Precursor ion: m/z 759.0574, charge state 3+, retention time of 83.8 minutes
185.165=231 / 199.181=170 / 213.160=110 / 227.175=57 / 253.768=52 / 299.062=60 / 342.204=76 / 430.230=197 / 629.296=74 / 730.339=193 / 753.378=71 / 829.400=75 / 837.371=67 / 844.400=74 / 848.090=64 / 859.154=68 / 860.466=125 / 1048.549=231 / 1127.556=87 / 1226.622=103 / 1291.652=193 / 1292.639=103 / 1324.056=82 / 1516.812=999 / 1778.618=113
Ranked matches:
1) VIEVNEDHIVAVQVGNEPGEK, 90%
Chemical formula: C98H159N27O35
Error: +0.5 ppm
Neutral mass: 2274.150 Da
Stretches of unproven order: V1-I2, V4-I9, A11-Q13, G15-E17, P18-K21
Peak annotations:
185.165: a2
213.160: b2
342.204: b3
430.230: y4
730.339: y7
753.378: precursor-NH3+++
829.400: y8
1127.556: y11
1226.622: y12

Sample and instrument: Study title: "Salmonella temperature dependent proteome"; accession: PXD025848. The sample material stems from Salmonella enterica subsp. enterica serovar Typhimurium str. 14028S. Conditions of this sample: strain: 14028s (NCTC 12023); genotype: wild type; material: whole cell lysate; treatment: growth temperature 20 °C; medium: LB medium. The digestion used trypsin. The mass spectrometer used for acquisition was Q Exactive.